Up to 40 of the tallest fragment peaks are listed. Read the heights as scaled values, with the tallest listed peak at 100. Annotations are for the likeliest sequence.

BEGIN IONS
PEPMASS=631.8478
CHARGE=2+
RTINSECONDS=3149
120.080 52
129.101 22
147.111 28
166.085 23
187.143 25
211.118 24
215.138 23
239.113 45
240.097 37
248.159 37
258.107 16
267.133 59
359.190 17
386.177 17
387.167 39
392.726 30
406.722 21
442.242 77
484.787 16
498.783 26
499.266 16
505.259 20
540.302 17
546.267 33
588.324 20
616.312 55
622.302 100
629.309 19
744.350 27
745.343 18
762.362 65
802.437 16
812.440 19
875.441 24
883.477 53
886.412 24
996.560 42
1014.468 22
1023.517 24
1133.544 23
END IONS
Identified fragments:
120.080	immonium F
166.085	y1
267.133	y2
406.722	b7++
442.242	b8++
498.783	b9++
540.302	b10-H2O++
588.324	a5
616.312	b5
812.440	b7
883.477	b8
996.560	b9
First choice: VLEHHPVAITF
Est. probability: 0.99
Monoisotopic mass: 1261.6819 Da; Bonds covered: 5 of 10; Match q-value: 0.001; Protein match: 1-phosphatidylinositol 4-kinase (FGENESH: predicted gene_7.54, A0A0K3CFU3); Position in protein: 1442-1452; Organism: Rhodotorula toruloides; Neutral mass: 1261.681 Da; Order not fixed by the main ion series: V1-H5, P6-V7

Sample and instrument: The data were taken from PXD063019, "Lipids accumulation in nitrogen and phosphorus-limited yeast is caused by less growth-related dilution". Organisms in this study: Yarrowia lipolytica and Rhodotorula toruloides. The protease used was trypsin. Peptide fragmentation: HCD.